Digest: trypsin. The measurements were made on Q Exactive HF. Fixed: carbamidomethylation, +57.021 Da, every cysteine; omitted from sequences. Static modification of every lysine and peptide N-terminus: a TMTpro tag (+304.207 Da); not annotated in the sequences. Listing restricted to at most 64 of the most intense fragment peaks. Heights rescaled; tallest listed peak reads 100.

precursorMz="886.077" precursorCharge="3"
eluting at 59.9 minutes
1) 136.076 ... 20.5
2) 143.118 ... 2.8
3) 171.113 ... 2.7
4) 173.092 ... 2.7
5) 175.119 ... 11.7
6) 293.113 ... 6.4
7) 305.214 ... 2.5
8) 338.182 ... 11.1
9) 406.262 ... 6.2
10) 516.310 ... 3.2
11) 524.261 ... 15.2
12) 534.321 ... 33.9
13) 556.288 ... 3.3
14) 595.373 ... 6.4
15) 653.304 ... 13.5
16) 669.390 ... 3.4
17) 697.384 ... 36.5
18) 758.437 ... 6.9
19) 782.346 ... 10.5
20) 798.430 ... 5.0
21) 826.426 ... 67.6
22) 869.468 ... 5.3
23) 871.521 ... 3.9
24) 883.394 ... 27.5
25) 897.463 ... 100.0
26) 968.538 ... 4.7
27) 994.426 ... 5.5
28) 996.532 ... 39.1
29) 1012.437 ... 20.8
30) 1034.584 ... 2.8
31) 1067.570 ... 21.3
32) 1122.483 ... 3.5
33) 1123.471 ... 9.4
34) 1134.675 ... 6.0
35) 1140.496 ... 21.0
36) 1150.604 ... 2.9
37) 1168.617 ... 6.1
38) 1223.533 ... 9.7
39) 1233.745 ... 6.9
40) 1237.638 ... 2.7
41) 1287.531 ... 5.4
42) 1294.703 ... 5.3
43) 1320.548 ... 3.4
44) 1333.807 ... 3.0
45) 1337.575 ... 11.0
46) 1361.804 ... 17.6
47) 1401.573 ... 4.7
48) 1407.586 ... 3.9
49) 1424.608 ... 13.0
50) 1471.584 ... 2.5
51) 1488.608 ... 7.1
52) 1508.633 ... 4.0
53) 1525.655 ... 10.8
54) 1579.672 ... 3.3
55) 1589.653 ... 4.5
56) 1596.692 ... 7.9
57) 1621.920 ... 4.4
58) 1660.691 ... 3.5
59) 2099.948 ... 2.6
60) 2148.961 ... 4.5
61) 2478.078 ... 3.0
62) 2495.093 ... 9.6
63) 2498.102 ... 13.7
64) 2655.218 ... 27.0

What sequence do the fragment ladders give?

For precursor m/z 886.077 and charge 3+: neutral mass 2655.209 Da.

Reading the y ions from the C-terminus, with water plus a proton (19.018) as the start:
y1 175.119: +156.101 = R
y2 338.182: +163.063 = Y
y3 524.261: +186.079 = W
y4 653.304: +129.043 = E
y5 782.346: +129.042 = E
y6 883.394: +101.048 = T
y7 1012.437: +129.043 = E
y8 1140.496: +128.059 = Q
y9 1287.531: +147.035 = M(+15.99)
y10 1401.573: +114.042 = N
y11 1488.608: +87.035 = S
y12 1589.653: +101.045 = T
y13 1660.691: +71.038 = A
Gap between the last y ion and the whole peptide (MH+): 995.53 = a gap of unknown composition

b ions, from the N-terminus, starting at a proton (1.007):
b1 406.262: +405.255 = T with the terminal +304.21
b2 534.321: +128.059 = Q
b3 697.384: +163.063 = Y
b4 826.426: +129.042 = E
b5 897.463: +71.037 = A
b6 996.532: +99.069 = V
b7 1067.570: +71.038 = A
b8 1168.617: +101.047 = T

So the match is TQYEAVATSNM[Oxidation]QETEEWYR, and its mass works out to 2655.208 Da.

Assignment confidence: 99%
Annotated peaks:
m/z 175.119: y1
m/z 338.182: y2
m/z 524.261: y3
m/z 653.304: y4
m/z 782.346: y5
m/z 883.394: y6
m/z 1012.437: y7
m/z 1140.496: y8
m/z 1287.531: y9
m/z 1401.573: y10
m/z 1488.608: y11
m/z 1589.653: y12
m/z 1660.691: y13
m/z 406.262: b1
m/z 534.321: b2
m/z 697.384: b3
m/z 826.426: b4
m/z 897.463: b5
m/z 996.532: b6
m/z 1067.570: b7
m/z 1168.617: b8
m/z 994.426: y7-H2O
m/z 1122.483: y8-H2O
m/z 1123.471: y8-NH3
m/z 1223.533: y9-CH4SO
m/z 1337.575: y10-CH4SO
m/z 1424.608: y11-CH4SO
m/z 1471.584: y11-NH3
m/z 1525.655: y12-CH4SO
m/z 1596.692: y13-CH4SO
m/z 516.310: b2-H2O
m/z 1150.604: b8-H2O
m/z 1237.638: b9-H2O
m/z 669.390: a3
m/z 798.430: a4
m/z 869.468: a5
m/z 968.538: a6
m/z 143.118: AV-CO internal
m/z 171.113: AV internal
m/z 173.092: AT internal
m/z 293.113: YE internal
m/z 136.076: Imm-Y
m/z 305.214: tag ion